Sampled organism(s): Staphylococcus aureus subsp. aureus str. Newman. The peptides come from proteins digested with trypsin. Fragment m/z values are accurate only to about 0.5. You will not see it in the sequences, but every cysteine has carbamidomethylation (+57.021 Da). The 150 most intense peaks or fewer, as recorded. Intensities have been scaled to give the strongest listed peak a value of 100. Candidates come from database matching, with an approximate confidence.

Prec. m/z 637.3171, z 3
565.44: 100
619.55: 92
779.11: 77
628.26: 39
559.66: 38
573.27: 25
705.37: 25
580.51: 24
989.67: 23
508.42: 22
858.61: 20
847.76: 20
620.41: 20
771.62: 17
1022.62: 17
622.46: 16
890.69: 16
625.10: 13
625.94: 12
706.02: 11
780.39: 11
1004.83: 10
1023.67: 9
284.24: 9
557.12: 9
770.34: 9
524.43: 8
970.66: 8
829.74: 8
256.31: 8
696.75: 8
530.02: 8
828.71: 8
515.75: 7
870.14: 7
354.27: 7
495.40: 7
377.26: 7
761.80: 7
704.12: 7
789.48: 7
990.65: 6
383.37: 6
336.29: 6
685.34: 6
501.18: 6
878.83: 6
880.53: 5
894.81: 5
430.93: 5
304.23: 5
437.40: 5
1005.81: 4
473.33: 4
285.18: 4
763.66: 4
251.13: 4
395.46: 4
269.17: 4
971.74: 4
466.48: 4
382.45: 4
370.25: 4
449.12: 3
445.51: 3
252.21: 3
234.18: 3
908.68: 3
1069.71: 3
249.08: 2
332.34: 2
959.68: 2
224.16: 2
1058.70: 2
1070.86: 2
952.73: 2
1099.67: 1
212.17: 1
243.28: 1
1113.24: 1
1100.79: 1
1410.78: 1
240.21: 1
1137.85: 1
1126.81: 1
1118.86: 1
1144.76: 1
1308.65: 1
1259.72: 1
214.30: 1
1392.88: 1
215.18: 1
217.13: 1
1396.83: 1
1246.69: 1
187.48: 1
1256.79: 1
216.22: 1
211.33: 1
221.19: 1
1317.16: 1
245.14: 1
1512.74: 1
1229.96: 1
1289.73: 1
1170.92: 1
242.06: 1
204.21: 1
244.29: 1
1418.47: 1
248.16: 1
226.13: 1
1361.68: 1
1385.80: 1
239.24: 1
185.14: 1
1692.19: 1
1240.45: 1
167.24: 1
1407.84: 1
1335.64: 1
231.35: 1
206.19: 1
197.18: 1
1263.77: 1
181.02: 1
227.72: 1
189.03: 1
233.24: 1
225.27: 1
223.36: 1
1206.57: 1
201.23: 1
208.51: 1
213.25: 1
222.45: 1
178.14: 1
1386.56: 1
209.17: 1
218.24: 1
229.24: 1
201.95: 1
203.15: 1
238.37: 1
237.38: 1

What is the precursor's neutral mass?
The m/z less the proton mass (1.00728), all multiplied by 3, is 1908.929 Da.

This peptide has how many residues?
Residue count: 16.

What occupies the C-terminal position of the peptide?
K, lysine.

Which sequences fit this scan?
SEHFTYDK[+8.0142]NQQVNGVK[+8.0142] (high)

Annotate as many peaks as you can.
524.43 [y5], 780.39 [y7 +QQ], 515.75 [y9 2+ +K[+8.0142]N], 573.27 [y10 2+ +D], 705.37 [y12 2+ +TY], 779.11 [y13 2+ +F], 847.76 [y14 2+ +H], 565.44 [y14 3+], 354.27 [b3 +SEH], 501.18 [b4 +F], 251.13 [b4 2+], 383.37 [b6 2+ +TY], 880.53 [b7 +D], 557.12 [b9-H2O 2+ or b9-NH3 2+], 559.66 [y14-H2O 3+ or y14-NH3 3+], 770.34 [y13-NH3 2+ or y13-H2O 2+]